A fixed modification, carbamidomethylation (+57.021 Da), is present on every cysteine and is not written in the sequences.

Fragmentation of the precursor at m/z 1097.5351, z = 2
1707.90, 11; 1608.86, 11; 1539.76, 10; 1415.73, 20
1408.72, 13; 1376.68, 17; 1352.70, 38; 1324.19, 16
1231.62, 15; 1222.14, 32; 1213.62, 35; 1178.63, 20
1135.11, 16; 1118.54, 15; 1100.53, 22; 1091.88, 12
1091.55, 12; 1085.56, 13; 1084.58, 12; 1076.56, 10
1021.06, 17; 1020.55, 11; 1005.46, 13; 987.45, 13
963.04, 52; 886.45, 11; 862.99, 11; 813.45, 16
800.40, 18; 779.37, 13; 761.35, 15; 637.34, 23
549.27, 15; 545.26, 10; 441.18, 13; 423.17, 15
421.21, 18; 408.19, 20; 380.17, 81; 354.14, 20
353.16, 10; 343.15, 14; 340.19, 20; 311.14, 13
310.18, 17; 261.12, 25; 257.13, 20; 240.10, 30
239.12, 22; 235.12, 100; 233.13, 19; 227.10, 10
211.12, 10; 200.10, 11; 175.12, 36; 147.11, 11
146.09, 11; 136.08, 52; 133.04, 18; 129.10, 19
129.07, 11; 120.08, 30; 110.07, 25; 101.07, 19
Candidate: HPYFYAPELLYYAQQYK
Confidence in the match: very strong, 99%
Mods: none | Molecular formula: C109H144N22O27 | Calculated mass: 2193.0571 Da | Mass error: -0.7 ppm | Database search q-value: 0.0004 | From protein: Albumin (ALB, A0A6J2DJK1) | Protein's organism: Zalophus californianus | Observed mass: 2193.056 Da | Residues the ladder does not order: H1-P2, Y3-F4, Y5-A6, P7-E8, A13-Q15
Fragment annotation: imm. Q = 101.07, imm. H = 110.07, imm. F = 120.08, y1-H2O = 129.10, imm. Y = 136.08, y1 = 147.11, int AQ = 200.10, int PE = 227.10, int PY-CO = 233.13, b2 = 235.12, int QQ = 257.13, int PY = 261.12, y2 = 310.18, int YF = 311.14, int PEL = 340.19, b3-H2O = 380.17, int PYF = 408.19, y3-NH3 = 421.21, b4 = 545.26, y4-NH3 = 549.27, y5 = 637.34, b6-H2O = 761.35, b12^2 = 779.37, y6 = 800.40, b8-H2O = 987.45, b8 = 1005.46, y8 = 1076.56, b9-H2O = 1100.53, b9 = 1118.54, b10-H2O = 1213.62, b10 = 1231.62, b11-H2O = 1376.68, y11 = 1415.73

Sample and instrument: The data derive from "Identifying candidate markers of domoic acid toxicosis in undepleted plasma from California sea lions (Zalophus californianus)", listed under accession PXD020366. Source species: Zalophus californianus. Conditions of this sample: material: plasma, undepleted. Cleaved with trypsin. Measured on Orbitrap Fusion Lumos.